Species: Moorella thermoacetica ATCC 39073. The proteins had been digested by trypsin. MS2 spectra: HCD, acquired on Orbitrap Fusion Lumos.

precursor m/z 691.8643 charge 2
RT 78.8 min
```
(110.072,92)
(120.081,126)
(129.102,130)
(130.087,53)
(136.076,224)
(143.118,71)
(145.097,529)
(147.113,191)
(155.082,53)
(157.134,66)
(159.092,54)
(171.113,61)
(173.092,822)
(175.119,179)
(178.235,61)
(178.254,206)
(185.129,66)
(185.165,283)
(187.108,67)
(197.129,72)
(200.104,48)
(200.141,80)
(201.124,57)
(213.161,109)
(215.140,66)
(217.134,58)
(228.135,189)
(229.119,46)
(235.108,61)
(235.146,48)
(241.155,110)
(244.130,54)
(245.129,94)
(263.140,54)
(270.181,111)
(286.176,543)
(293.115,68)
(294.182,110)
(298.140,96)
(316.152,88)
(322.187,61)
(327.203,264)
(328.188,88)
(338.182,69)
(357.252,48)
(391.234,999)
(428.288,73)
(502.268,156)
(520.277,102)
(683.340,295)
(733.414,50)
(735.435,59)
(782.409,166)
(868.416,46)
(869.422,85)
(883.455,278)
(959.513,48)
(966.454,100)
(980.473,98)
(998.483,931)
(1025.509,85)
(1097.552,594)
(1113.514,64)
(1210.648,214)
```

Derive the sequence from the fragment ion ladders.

With a charge of 2+, the precursor at m/z 691.8643 amounts to 1381.714 Da as a neutral molecule.

y series, read from the C-terminus, starting from water plus a proton (19.018):
y1 147.113: +128.095 = K
y2 294.182: +147.069 = F
y3 391.234: +97.052 = P
y4 520.277: +129.043 = E
y5 683.340: +163.063 = Y
y6 782.409: +99.069 = V
y7 883.455: +101.046 = T
y8 998.483: +115.028 = D
y9 1097.552: +99.069 = V
y10 1210.648: +113.096 = L/I
From the end of the y ladder to the whole peptide (MH+): 172.07 = a gap (could be A + T, in either order)

Stepping through the b ions from the N-terminus, beginning from a proton (1.007):
b2 173.092: +172.085 = a gap (could be A + T, in either order)
b3 286.176: +113.084 = L/I

Reading, N- to C-terminus: <172.085>LVDTVYEPFK (unresolved stretches are given as masses). Each L may be isoleucine.

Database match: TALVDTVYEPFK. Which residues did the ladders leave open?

The gap of 172.085 is TA, calculated 172.085.
Calculated mass 1381.713 Da; observed 1381.714 Da.

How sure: 0.99
Labelled peaks: 147.113 (y1), 294.182 (y2), 391.234 (y3), 520.277 (y4), 683.340 (y5), 782.409 (y6), 883.455 (y7), 998.483 (y8), 1097.552 (y9), 1210.648 (y10), 173.092 (b2), 286.176 (b3), 129.102 (y1-18), 130.087 (y1-17), 502.268 (y4-18), 980.473 (y8-18), 155.082 (b2-18), 145.097 (a2), 157.134 (int. AL-28), 185.129 (int. AL), 185.165 (int. LV-28), 201.124 (int. TV), 213.161 (int. LV), 217.134 (int. PF-28), 235.146 (int. VY-28), 245.129 (int. PF), 263.140 (int. VY), 293.115 (int. YE), 298.140 (int. VDT-18), 316.152 (int. VDT), 328.188 (int. LVD), 120.081 (Imm-F), 136.076 (Imm-Y)